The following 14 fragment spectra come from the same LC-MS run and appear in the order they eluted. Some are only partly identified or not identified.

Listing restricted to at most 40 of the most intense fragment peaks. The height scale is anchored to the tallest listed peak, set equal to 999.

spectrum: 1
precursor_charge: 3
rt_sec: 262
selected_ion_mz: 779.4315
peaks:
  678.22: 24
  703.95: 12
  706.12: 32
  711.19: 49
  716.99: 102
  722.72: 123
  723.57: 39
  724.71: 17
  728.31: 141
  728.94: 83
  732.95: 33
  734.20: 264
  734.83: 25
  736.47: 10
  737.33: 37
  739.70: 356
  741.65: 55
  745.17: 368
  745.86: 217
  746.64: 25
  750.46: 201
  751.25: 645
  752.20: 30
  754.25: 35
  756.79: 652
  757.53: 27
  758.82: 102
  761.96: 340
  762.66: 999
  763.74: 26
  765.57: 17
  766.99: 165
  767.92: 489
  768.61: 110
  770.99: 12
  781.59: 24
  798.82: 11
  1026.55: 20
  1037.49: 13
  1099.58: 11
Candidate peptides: not identified

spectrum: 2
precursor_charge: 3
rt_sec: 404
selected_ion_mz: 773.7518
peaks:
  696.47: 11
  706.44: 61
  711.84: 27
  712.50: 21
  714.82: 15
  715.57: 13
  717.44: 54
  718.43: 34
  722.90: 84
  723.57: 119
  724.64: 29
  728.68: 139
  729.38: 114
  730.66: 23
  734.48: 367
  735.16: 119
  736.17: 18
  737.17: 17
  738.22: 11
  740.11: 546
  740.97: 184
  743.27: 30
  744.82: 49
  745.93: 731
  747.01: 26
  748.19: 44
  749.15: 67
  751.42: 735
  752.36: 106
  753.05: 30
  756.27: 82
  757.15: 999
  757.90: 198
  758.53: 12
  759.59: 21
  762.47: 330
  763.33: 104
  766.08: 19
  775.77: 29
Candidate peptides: unknown

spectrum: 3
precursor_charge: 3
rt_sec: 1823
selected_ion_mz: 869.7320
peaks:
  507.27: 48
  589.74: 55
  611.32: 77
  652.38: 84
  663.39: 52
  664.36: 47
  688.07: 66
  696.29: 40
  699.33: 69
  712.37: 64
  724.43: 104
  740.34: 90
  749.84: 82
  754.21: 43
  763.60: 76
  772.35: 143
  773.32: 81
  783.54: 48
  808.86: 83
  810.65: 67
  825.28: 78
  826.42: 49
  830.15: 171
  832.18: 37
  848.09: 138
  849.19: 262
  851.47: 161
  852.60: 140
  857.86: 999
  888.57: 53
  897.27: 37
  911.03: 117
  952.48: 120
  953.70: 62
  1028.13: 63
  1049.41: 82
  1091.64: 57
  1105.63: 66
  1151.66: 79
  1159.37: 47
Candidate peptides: no confident match

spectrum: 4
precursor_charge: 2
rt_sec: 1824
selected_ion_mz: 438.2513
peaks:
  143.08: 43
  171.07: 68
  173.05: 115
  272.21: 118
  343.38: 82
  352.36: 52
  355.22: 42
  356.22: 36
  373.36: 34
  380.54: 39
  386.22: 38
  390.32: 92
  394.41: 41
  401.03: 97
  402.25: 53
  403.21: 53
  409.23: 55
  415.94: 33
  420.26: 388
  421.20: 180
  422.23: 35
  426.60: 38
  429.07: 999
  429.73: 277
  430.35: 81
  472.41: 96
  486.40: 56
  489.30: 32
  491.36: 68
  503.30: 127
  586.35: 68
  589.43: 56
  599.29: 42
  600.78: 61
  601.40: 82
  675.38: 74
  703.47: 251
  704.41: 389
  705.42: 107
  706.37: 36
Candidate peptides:
1. TASILNTR, 0.55
Fragment matches: 429.07 [parent-18(2+)] | 703.47 [y6] | 503.30 [y4] | 173.05 [b2] | 390.32 [y3] | 343.38 [y6-18(2+)] | 352.36 [y6(2+)] | 355.22 [b4-18]

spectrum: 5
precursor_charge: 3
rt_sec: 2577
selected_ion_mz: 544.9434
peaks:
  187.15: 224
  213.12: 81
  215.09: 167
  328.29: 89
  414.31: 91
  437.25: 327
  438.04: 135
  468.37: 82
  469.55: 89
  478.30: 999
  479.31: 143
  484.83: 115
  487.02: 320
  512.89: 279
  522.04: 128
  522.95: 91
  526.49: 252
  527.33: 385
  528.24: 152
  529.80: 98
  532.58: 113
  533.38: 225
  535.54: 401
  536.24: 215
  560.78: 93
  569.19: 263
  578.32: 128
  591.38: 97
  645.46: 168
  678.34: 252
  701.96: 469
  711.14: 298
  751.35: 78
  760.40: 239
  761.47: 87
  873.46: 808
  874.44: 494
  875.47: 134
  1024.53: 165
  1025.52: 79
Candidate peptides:
1. IVLEENEQSLPM(+15.99)SK, 0.90
Chemical formula: C69H117N17O26S
Matched intensity: 43%
Fragment matches: 478.30 [y4 or b8(2+)] | 701.96 [y12-18(2+)] | 437.25 [b4-18] | 711.14 [y12(2+)] | 512.89 [b9-18(2+)] | 678.34 [y6] | 760.40 [y13(2+)] | 645.46 [y11-18(2+)] | 1024.53 [b9-18] | 522.04 [b9(2+)] | 578.32 [b10(2+)] | 591.38 [y5] | 414.31 [b7(2+)] | 468.37 [y8(2+)] | 213.12 [b2] | 751.35 [y13-18(2+)]

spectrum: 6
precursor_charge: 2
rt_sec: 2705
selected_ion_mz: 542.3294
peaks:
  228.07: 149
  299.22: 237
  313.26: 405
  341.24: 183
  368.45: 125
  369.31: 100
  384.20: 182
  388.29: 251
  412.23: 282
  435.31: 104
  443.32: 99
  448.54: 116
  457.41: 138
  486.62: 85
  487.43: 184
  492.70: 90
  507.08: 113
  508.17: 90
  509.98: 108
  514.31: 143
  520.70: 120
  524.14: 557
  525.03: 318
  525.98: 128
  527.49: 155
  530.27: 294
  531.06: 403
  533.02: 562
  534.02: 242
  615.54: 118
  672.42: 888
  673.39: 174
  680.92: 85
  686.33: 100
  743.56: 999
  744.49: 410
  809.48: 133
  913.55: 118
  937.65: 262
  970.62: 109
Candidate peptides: no peptide assigned

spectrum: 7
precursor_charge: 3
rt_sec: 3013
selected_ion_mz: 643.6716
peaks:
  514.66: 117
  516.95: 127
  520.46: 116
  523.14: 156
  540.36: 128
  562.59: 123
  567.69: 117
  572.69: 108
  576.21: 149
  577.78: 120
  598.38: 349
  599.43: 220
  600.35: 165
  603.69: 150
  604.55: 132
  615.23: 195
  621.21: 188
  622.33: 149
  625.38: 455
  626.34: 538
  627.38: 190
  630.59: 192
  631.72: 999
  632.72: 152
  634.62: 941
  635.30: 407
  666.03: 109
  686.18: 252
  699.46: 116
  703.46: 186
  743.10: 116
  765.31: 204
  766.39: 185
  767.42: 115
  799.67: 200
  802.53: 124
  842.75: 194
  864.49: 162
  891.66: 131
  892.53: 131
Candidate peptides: no peptide assigned

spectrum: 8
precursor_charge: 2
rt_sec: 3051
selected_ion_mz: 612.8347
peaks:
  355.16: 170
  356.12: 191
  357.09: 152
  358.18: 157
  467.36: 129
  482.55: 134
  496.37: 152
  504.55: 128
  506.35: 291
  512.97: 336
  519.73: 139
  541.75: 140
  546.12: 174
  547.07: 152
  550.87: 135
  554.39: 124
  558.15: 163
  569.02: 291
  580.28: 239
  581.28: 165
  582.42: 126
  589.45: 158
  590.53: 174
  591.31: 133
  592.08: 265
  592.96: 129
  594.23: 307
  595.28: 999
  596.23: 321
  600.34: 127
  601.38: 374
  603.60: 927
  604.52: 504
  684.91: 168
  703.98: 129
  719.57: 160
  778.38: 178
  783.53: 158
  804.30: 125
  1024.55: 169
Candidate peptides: no reliable match

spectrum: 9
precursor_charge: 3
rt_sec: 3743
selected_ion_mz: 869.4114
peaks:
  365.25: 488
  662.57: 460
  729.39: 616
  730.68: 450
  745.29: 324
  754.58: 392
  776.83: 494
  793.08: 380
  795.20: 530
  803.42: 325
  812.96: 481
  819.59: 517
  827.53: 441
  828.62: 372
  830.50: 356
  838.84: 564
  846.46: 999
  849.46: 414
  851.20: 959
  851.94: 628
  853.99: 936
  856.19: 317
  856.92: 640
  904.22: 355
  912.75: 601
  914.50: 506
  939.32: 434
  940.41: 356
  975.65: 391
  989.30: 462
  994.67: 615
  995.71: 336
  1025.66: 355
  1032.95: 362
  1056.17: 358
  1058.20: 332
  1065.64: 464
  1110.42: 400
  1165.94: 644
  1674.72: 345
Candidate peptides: not identified

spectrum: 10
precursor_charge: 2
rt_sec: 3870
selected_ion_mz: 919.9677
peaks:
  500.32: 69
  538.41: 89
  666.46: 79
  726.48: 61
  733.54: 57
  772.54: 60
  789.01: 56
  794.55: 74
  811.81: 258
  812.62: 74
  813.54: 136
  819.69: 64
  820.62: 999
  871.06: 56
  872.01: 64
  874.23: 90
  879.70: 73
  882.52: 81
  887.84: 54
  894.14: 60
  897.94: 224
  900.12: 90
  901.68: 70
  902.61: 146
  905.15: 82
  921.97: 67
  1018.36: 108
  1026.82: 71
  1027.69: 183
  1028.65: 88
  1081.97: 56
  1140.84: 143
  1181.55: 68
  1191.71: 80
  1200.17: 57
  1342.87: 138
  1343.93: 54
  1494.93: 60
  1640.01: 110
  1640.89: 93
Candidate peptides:
1. AQPTVSDIITFQNYNK, 0.90
Chemical formula: C82H127N21O27
Matched intensity: 57%
Fragment matches: 820.62 [y14(2+)] | 811.81 [y14-18(2+)] | 1027.69 [y8] | 1140.84 [y9] | 1342.87 [y11] | 813.54 [y6] | 1640.01 [y14] | 1640.89 [y14 M+1] | 538.41 [y4] | 1028.65 [y8 M+1] | 666.46 [y5] | 794.55 [b8-18] | 812.62 [b8] | 1026.82 [b10] | 1343.93 [y11 M+1]

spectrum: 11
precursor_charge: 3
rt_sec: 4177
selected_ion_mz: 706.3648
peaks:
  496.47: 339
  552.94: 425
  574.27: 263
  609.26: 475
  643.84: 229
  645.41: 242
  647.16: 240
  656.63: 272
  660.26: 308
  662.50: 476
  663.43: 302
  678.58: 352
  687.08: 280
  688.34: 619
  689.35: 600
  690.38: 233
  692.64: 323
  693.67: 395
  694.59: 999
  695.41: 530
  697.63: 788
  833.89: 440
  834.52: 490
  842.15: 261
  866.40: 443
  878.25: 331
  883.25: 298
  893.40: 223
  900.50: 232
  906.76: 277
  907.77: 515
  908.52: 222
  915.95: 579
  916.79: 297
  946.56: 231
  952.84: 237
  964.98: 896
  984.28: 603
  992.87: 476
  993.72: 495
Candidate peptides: no reliable match

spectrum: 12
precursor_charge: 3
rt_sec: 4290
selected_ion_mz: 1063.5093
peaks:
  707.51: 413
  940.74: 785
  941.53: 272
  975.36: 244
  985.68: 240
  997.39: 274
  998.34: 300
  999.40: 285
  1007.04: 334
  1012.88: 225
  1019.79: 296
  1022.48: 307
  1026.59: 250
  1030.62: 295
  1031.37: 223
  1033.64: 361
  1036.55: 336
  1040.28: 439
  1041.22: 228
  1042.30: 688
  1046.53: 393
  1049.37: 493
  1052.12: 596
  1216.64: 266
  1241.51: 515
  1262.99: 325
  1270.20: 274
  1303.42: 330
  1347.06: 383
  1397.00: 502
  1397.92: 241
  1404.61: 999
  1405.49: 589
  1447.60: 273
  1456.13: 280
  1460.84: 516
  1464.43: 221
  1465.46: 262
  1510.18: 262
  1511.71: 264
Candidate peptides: none found

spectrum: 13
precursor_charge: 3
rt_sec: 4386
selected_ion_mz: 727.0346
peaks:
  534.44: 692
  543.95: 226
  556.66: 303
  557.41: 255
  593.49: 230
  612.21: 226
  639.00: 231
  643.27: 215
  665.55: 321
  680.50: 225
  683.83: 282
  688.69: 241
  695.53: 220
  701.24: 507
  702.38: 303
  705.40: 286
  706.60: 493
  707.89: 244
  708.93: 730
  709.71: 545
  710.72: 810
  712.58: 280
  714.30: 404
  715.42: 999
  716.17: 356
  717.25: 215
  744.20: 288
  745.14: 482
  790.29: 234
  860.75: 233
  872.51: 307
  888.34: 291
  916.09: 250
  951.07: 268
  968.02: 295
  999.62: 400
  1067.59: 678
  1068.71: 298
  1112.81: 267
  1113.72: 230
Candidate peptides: unknown

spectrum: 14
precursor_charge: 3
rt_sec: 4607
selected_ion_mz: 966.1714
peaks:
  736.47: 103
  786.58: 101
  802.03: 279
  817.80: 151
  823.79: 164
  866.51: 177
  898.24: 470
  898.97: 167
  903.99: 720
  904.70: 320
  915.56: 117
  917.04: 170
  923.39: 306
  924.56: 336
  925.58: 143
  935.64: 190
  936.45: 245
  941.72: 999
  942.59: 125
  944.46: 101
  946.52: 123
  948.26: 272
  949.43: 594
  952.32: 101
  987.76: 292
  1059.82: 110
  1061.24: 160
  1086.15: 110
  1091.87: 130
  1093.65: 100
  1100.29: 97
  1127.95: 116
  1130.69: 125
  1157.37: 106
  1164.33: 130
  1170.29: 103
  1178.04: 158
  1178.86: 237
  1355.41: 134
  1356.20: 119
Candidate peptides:
1. M(+15.99)NILVQASQSMLAQANQQPQGVLQLLG, 0.45
2. MNILVQASQSM(+15.99)LAQANQQPQGVLQLLG, 0.15
Fragment matches for the first candidate: 924.56 [y9] | 923.39 [b17(2+)] | 802.03 [b15(2+)] | 1178.04 [b22(2+)] | 925.58 [y9 M+1] | 1127.95 [b21(2+)] | 786.58 [b7]

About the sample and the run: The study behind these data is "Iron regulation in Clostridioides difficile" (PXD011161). Sample from Clostridioides difficile 050-P50-2011. Conditions of this sample: material: cells (cytoplasmic proteome); genotype: wild type; treatment: low iron; dose: 0.2 µM iron; time: exponential growth phase; medium: Clostridium difficile minimal medium (CDMM). The proteins underwent trypsin digestion. MS2 spectra: CID, acquired on LTQ Orbitrap Elite. Fragments were measured at unit resolution, so match them within 0.5 m/z.